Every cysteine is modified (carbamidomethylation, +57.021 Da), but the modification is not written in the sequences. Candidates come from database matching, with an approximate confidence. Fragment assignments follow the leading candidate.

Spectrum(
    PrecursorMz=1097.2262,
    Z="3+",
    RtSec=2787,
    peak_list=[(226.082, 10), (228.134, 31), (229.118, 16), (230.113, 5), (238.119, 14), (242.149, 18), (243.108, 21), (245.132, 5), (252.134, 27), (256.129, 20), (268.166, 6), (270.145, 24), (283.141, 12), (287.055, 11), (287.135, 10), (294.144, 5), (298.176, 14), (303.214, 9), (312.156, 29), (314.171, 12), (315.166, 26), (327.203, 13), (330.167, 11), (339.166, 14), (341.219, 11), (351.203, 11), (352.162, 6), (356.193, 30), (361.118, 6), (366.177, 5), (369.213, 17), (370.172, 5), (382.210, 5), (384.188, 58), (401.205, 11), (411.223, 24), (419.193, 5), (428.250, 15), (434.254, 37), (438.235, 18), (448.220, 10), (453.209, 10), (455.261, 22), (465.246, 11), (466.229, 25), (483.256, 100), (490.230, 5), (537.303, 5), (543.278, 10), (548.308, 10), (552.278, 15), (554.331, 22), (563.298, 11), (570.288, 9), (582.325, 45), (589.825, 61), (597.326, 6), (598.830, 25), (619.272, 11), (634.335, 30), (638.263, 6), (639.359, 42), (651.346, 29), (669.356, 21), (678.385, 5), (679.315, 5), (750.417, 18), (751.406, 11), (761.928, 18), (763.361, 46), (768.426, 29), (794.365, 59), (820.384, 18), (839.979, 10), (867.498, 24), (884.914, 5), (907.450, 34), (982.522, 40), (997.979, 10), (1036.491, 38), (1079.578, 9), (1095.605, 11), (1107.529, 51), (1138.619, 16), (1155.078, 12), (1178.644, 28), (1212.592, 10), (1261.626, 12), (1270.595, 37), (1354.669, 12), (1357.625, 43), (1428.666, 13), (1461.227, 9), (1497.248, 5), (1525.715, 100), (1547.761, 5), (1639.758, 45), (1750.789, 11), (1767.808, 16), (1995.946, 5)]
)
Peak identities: 303.214 (y2) | 434.254 (y3) | 563.298 (y4) | 634.335 (y5) | 794.365 (y6) | 907.450 (y7) | 1036.491 (y8) | 1107.529 (y9) | 1270.595 (y10) | 1357.625 (y11) | 679.315 (y11^2) | 1428.666 (y12) | 1525.715 (y13) | 763.361 (y13^2) | 1639.758 (y14) | 820.384 (y14^2) | 1767.808 (y15) | 997.979 (y17^2) | 1261.626 (y22^2) | 1354.669 (y24^2) | 1461.227 (y26^2) | 298.176 (b3) | 369.213 (b4) | 483.256 (b5) | 582.325 (b6) | 669.356 (b7) | 768.426 (b8) | 867.498 (b9) | 982.522 (b10) | 1095.605 (b11) | 1750.789 (y15-17) | 351.203 (b4-18) | 465.246 (b5-18) | 466.229 (b5-17) | 651.346 (b7-18) | 750.417 (b8-18) | 751.406 (b8-17) | 1178.644 (b12-18) | 341.219 (a4) | 455.261 (a5) | 554.331 (a6) | 228.134 (internal NL) | 229.118 (internal DL) | 238.119 (internal PAS-18) | 242.149 (internal LQ) | 243.108 (internal QN) | 252.134 (internal PTA-18) | 256.129 (internal PAS) | 270.145 (internal PTA) | 283.141 (internal NPA) | 287.135 (internal TAN) | 312.156 (internal DLT-18) | 314.171 (internal VVD) | 315.166 (internal TVN) | 327.203 (internal VNL) | 330.167 (internal DLT) | 356.193 (internal NLQ) | 361.118 (internal CAE) | 370.172 (internal NPAS) | 384.188 (internal PTAN) | 401.205 (internal SVVD) | 419.193 (internal PASY) | 428.250 (internal LTVN) | 490.230 (internal PASYA) | 570.288 (internal PTANVS) | 619.272 (internal PASYAE)
Proposed peptide: VPTANVSVVDLTVNLQNPASYAEICAEMKR - 98%
Modifications: only the fixed ones | Chemical formula: C141H233N39O47S2 | Precursor error: +2.6 ppm | Matched intensity: 79% | Bond coverage: 24 of 29 | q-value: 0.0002

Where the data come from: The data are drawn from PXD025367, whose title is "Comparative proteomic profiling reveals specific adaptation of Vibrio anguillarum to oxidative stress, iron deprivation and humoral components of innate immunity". Sample source (organism): Vibrio anguillarum. The study examines how the fish pathogen Vibrio anguillarum adapts its proteome to conditions mimicking vibriosis: growth phase, oxidative stress, iron limitation and exposure to salmon serum (complement). Cell pellets and secretomes were profiled by label-free proteomics. Enzymatic digestion was performed using trypsin. Precursors were fragmented using HCD; instrument: Q Exactive.